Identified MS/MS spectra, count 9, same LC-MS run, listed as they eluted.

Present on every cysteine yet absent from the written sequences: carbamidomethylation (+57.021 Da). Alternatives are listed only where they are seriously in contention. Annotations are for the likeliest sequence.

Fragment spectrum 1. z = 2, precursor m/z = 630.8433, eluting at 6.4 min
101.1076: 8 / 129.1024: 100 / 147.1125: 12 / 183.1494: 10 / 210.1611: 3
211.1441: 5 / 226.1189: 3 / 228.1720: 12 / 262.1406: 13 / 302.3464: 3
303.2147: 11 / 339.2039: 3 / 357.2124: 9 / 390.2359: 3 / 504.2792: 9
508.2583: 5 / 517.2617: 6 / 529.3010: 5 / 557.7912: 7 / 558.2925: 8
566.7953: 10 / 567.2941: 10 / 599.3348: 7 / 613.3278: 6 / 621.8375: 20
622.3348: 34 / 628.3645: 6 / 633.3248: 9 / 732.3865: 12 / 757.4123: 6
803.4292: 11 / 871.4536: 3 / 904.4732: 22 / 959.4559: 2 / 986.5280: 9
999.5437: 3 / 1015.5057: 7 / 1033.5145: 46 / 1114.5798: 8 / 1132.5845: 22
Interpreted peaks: a1 at 101.11 | y1-H2O at 129.10 | y1 at 147.11 | b2-H2O at 210.16 | b2-NH3 at 211.14 | b2 at 228.17 | y2 at 262.14 | b3-H2O at 339.20 | b3 at 357.21 | y3 at 390.24 | y4 at 504.28 | y9-H2O^2 at 508.26 | y9^2 at 517.26 | b5 at 529.30 | b10^2 at 557.79 | y10-NH3^2 at 558.29 | y10^2 at 566.80 | y10^2 M+1 at 567.29 | p-H2O^2 at 621.84 | p-NH3^2 at 622.33 | b6 at 628.36 | y5 at 633.32 | y6 at 732.39 | b7 at 757.41 | y7 at 803.43 | b8 at 871.45 | y8 at 904.47 | b9 at 999.54 | y9-H2O at 1015.51 | y9 at 1033.51 | b10 at 1114.58 | y10 at 1132.58
Best candidate: KVETAVENKDK - 0.99
Error: -0.1 ppm
Stretches of unproven order: none

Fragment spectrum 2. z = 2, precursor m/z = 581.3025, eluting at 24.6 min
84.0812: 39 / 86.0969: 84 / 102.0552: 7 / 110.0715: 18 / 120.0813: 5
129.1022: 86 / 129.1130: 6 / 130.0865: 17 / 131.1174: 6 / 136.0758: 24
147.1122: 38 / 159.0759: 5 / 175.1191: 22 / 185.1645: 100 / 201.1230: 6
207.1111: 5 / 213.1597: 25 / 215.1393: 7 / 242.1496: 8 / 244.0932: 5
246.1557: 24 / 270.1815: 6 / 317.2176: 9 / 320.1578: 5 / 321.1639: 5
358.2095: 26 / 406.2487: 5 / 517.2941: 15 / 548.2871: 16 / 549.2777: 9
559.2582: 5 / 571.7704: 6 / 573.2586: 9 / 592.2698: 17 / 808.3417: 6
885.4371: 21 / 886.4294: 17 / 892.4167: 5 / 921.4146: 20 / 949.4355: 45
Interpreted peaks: imm(K-NH3) at 84.08 | imm(L/I) at 86.10 | y1-H2O at 129.10 | y1-NH3 at 130.09 | y1 at 147.11 | a2 at 185.16 | b2 at 213.16 | b3 at 270.18 | y3 at 358.21 | y5 at 592.27 | y9-CH4SO at 885.44 | y8 at 892.42 | y9 at 949.44
Best candidate: LVGSNVSM(ox)PNK - 0.98
Error: +3.9 ppm
Stretches of unproven order: L1-V2, S4-V6, S7-M8, P9-N10

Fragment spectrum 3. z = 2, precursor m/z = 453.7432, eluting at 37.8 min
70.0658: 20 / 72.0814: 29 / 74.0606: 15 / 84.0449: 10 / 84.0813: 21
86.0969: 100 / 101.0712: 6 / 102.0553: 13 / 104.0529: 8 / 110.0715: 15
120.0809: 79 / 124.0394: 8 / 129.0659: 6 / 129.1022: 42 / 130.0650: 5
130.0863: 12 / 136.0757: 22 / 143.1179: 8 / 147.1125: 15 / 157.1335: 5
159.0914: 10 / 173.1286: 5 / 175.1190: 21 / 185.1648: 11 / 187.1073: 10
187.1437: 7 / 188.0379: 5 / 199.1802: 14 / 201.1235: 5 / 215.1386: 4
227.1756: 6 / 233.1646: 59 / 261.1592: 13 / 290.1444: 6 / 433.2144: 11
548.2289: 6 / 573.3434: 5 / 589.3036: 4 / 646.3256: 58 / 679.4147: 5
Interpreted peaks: imm(V) at 72.08 | imm(L/I) at 86.10 | imm(F) at 120.08 | y1 at 175.12 | internal VS at 187.11 | a2 at 233.16 | b2 at 261.16 | y4 at 433.21 | y6 at 589.30 | y7 at 646.33
Best candidate: FLGGVSGNR - 0.98
Error: -0.1 ppm
Stretches of unproven order: F1-L2, G4-V5, S6-N8

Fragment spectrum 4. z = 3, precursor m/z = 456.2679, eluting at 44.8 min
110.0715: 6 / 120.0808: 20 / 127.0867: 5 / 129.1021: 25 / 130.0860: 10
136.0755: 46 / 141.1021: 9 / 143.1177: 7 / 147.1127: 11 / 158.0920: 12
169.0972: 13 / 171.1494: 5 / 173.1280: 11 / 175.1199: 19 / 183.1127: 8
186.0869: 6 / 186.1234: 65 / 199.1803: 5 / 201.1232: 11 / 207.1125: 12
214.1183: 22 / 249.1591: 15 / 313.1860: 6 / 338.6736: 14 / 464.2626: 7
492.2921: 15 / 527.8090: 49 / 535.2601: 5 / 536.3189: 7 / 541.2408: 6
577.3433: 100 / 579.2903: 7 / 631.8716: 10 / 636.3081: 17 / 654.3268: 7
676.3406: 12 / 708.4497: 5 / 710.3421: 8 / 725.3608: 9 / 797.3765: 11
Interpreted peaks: y1-NH3 at 158.09 | y1 at 175.12 | a2 at 186.12 | b2 at 214.12 | b3 at 313.19 | y9^2 at 492.29 | y10^2 at 527.81 | y11^2 at 577.34 | y6-NH3 at 708.45
Best candidate: NVVAGSNPIALRR - 0.90
Error: -1.6 ppm
Stretches of unproven order: N1-V2, G5-R12

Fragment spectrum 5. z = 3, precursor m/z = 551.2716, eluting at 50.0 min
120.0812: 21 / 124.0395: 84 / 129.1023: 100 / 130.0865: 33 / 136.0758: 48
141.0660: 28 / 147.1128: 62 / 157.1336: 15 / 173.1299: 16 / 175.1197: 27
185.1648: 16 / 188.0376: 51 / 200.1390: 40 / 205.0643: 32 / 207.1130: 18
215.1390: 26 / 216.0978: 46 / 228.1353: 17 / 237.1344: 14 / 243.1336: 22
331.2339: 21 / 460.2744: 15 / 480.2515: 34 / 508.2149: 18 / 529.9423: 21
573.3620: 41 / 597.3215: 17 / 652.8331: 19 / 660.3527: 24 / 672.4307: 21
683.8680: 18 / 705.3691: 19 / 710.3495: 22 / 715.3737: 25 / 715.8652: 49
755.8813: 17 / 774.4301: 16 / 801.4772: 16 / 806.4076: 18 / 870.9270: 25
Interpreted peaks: y1-H2O at 129.10 | y1-NH3 at 130.09 | b2-CH4SO at 141.07 | y1 at 147.11 | b2 at 205.06 | y3 at 331.23 | y4 at 460.27 | p-CH4SO^3 at 529.94 | y5 at 573.36 | y11^2 at 660.35 | y6 at 672.43 | y12-H2O^2 at 715.37 | y12-NH3^2 at 715.87 | y7 at 801.48
Best candidate: GM(ox)QDKQM(ox)EVLEAIK - 0.99
Error: -1.6 ppm
Stretches of unproven order: G1-M2, D4-M7, A12-I13

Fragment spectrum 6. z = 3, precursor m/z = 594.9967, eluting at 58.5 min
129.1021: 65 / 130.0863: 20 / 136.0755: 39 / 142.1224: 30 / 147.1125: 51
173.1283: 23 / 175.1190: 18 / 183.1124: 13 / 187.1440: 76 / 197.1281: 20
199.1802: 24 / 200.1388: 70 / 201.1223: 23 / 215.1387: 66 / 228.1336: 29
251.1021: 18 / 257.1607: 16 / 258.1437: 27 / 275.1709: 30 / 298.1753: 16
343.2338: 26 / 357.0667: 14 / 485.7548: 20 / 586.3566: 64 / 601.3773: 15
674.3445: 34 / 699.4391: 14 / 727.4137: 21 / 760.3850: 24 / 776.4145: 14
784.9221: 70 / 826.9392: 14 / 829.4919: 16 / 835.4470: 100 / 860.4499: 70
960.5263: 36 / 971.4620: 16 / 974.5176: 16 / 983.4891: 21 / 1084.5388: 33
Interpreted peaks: y1-H2O at 129.10 | y1-NH3 at 130.09 | y1 at 147.11 | a2 at 187.14 | b2-H2O at 197.13 | internal IN-CO at 200.14 | b2 at 215.14 | internal IN at 228.13 | y2-H2O at 257.16 | y2-NH3 at 258.14 | y2 at 275.17 | y5 at 586.36 | y6 at 699.44 | y13^2 at 727.41 | y14-NH3^2 at 776.41 | y14^2 at 784.92 | y15-NH3^2 at 826.94 | y15^2 at 835.45 | b10 at 1084.54
Best candidate: ITDENRINGALPTIQK - 0.90
Error: +2.6 ppm
Stretches of unproven order: E4-A10, P12-I14

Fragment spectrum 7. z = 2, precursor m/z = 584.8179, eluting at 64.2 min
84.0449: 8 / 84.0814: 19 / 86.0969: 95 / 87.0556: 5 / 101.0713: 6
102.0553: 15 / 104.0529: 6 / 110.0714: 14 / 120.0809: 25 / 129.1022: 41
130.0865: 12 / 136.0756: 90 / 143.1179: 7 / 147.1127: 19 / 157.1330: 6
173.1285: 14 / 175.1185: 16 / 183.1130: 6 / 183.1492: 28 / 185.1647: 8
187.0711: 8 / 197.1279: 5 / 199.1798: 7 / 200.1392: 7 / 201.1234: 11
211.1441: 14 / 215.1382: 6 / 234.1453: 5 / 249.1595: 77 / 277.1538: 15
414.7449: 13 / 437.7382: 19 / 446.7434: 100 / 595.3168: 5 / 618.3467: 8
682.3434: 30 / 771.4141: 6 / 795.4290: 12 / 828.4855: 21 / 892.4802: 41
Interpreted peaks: imm(K-NH3) at 84.08 | imm(L/I) at 86.10 | imm(M) at 104.05 | y1-H2O at 129.10 | y1-NH3 at 130.09 | imm(Y) at 136.08 | y1 at 147.11 | internal VT-CO at 173.13 | internal VT-H2O at 183.11 | internal PL-CO at 183.15 | internal LT-H2O at 197.13 | internal VT at 201.12 | internal PL at 211.14 | internal LT at 215.14 | y2 at 234.15 | a2 at 249.16 | b2 at 277.15 | y8-CH4SO^2 at 414.74 | y8-H2O^2 at 437.74 | y8^2 at 446.74 | y6-CH4SO at 618.35 | y6 at 682.34 | y7 at 795.43 | y8-CH4SO at 828.49 | y8 at 892.48
Best candidate: LYPLTM(ox)VTSK - 0.99
Error: +0.3 ppm
Stretches of unproven order: L1-Y2, T5-T8

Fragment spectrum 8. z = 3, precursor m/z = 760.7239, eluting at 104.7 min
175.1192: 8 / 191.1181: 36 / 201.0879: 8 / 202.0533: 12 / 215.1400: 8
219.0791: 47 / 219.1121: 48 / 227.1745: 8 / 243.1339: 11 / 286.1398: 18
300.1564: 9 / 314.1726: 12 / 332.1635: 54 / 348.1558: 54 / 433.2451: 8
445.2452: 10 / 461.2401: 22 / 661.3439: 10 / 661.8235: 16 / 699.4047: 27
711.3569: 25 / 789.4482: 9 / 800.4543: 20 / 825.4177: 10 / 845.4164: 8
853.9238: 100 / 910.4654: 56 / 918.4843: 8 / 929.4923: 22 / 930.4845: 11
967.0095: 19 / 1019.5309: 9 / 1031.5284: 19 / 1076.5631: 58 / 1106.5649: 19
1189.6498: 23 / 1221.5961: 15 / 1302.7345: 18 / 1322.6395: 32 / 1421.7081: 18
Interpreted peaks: y1 at 175.12 | a2 at 191.12 | internal AE at 201.09 | internal EL-CO at 215.14 | b2 at 219.11 | internal LL at 227.17 | internal EL at 243.13 | internal GEV at 286.14 | internal LGE at 300.16 | internal AEL at 314.17 | b3 at 348.16 | a4 at 433.25 | b4 at 461.24 | y5 at 661.34 | y11^2 at 661.82 | y12^2 at 711.36 | y6 at 789.45 | y14^2 at 825.42 | y15-NH3^2 at 845.42 | y15^2 at 853.92 | y16^2 at 910.47 | y7 at 918.48 | y17^2 at 967.01 | y8 at 1019.53 | y18^2 at 1031.53 | y9 at 1106.56 | y10 at 1221.60 | y11 at 1322.64 | y12 at 1421.71
Best candidate: FAELLGEVVTDSTEKNLQMR - 0.99
Error: +1.4 ppm
Stretches of unproven order: F1-A2, E7-V8, N16-M19

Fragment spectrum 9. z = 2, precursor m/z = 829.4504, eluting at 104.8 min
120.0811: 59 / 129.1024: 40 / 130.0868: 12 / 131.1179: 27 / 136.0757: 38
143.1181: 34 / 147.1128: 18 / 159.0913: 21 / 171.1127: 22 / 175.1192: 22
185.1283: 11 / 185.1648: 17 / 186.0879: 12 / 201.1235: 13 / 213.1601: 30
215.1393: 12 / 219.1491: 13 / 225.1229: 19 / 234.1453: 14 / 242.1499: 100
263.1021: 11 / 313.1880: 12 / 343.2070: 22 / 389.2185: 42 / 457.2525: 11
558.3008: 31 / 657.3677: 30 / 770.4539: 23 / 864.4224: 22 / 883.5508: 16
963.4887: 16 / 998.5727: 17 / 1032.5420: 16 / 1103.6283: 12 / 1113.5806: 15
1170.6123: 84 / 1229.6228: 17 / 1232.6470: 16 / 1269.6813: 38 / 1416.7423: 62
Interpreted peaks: imm(F) at 120.08 | y1 at 175.12 | internal LV-CO at 185.16 | internal VT at 201.12 | internal LV at 213.16 | b2-NH3 at 225.12 | b2 at 242.15 | y3 at 343.21 | b3 at 389.22 | y4 at 457.25 | y5 at 558.30 | y6 at 657.37 | y7 at 770.45 | y9 at 998.57 | y10 at 1113.58 | y11 at 1170.61 | y12 at 1269.68 | y13 at 1416.74
Best candidate: LQFVGDDLLVTNPAR - 0.99
Error: +1.6 ppm
Stretches of unproven order: L1-Q2, D7-L8, P13-A14

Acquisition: The protease used was trypsin.